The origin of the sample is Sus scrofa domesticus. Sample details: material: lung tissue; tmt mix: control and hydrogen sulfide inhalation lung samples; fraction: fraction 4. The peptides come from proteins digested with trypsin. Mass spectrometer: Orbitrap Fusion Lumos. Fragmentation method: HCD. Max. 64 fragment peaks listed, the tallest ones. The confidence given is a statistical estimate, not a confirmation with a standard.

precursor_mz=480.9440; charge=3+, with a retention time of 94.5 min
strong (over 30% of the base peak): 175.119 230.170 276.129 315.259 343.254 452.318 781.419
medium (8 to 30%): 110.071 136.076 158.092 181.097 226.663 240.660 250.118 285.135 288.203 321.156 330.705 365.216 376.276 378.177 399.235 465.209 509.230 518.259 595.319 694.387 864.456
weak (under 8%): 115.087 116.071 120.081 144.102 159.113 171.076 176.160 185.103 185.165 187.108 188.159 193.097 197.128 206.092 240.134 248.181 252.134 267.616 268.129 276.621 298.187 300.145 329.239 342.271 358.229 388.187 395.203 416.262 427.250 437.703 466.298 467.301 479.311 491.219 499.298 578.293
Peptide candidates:
1. [TMT6plex]-IHPT[Dehydrated]SVISGYR, probability 90%
Modified residues: a TMT 6/10/11-plex tag on the N-terminus and dehydration on T4
Formula: C63[13C]4H106N17[15N]O17
Calculated monoisotopic mass: 1439.8088 Da
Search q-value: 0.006
Residues the ladder does not order: I7-S8, G9-Y10
Interpreted peaks: 175.119 y1 | 395.203 y3 | 595.319 y5 | 694.387 y6 | 781.419 y7 | 864.456 y8 | 343.254 b1 | 240.660 b2^2 | 330.705 b4^2 | 158.092 y1-NH3 | 321.156 y2-NH3 | 378.177 y3-NH3 | 465.209 y4-NH3 | 578.293 y5-NH3 | 365.216 b5-H2O^2 | 315.259 a1 | 452.318 a2 | 159.113 SV-CO internal | 171.076 T[Dehydrated]S internal | 181.097 PT[Dehydrated] internal | 187.108 SV internal | 250.118 PT[Dehydrated]S-H2O internal | 268.129 PT[Dehydrated]S internal | 110.071 Imm-H | 136.076 Imm-Y | 230.170 tag ion